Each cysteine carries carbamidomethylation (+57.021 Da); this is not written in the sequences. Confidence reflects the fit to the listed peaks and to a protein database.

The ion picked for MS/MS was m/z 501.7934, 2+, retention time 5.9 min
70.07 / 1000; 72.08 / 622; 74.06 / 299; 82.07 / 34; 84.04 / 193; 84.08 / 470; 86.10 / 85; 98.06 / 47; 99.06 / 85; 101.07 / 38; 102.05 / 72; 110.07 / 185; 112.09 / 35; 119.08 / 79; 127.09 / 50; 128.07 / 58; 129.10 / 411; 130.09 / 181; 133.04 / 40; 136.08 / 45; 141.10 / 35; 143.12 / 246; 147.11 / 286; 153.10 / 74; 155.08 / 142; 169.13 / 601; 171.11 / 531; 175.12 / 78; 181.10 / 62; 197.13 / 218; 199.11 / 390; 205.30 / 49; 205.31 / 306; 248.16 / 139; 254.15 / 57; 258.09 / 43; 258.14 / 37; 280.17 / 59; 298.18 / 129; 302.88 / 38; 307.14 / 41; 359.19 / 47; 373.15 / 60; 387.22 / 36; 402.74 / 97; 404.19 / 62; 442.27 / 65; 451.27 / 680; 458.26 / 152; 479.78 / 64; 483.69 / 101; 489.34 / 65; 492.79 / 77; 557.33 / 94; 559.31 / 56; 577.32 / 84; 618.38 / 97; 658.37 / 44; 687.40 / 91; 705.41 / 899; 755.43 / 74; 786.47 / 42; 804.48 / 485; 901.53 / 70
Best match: TPVSEK[Methyl]VTK (confidence 0.85)
Precursor mass error: -3.5 ppm
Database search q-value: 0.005
Taxon: Bos taurus
Neutral mass: 1001.572 Da
Order not fixed by the main ion series: K6-V7
Annotation:
m/z 147.11: y1
m/z 248.16: y2
m/z 489.34: y4
m/z 618.38: y5
m/z 705.41: y6
m/z 804.48: y7
m/z 402.74: y7 2+
m/z 901.53: y8
m/z 451.27: y8 2+
m/z 199.11: b2
m/z 298.18: b3
m/z 755.43: b7
m/z 129.10: y1-H2O
m/z 130.09: y1-NH3
m/z 687.40: y6-H2O
m/z 786.47: y7-H2O
m/z 442.27: y8-H2O 2+
m/z 181.10: b2-H2O
m/z 280.17: b3-H2O
m/z 74.06: a1
m/z 171.11: a2
m/z 492.79: precursor-H2O 2+
m/z 169.13: int PV-CO
m/z 197.13: int PV
m/z 359.19: int SEK[Methyl]
m/z 458.26: int VSEK[Methyl]
m/z 70.07: Imm-P
m/z 72.08: Imm-V
m/z 84.04: Imm-E-H2O
m/z 84.08: Imm-K-NH3
m/z 102.05: Imm-E

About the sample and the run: Source organism: Mus musculus. Sample conditions: genotype: wild type; treatment: IgG control pull-down. Digestion of the proteins employed trypsin. Instrument used: Q Exactive. Fragmentation used: HCD.